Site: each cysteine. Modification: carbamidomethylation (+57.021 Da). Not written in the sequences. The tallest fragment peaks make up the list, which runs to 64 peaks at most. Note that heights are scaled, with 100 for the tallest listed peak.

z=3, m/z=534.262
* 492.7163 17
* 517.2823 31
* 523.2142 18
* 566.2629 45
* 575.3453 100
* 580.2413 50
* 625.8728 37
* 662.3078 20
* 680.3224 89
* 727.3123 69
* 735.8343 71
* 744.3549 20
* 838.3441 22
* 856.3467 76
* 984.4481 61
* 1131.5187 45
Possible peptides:
1. LQDLFKEFGCESK - almost certain
Theoretical neutral mass: 1599.7603 Da; Intensity explained: 73%; Bond coverage: 8 of 12; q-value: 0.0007
Annotated peaks:
* 492.7163 17 <none>
* 517.2823 31 <none>
* 523.2142 18 <y4>
* 566.2629 45 <y9(2+)>
* 575.3453 100 <none>
* 580.2413 50 <y5>
* 625.8728 37 <none>
* 662.3078 20 <none>
* 680.3224 89 <y11(2+)>
* 727.3123 69 <y6>
* 735.8343 71 <y12-NH3(2+)>
* 744.3549 20 <y12(2+)>
* 838.3441 22 <y7-H2O>
* 856.3467 76 <y7>
* 984.4481 61 <y8>
* 1131.5187 45 <y9>

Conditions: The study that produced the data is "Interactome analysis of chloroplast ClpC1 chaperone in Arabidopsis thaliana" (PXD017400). The sample material stems from Arabidopsis thaliana. Digestion of the proteins employed trypsin. Mass spectrometer: Q Exactive.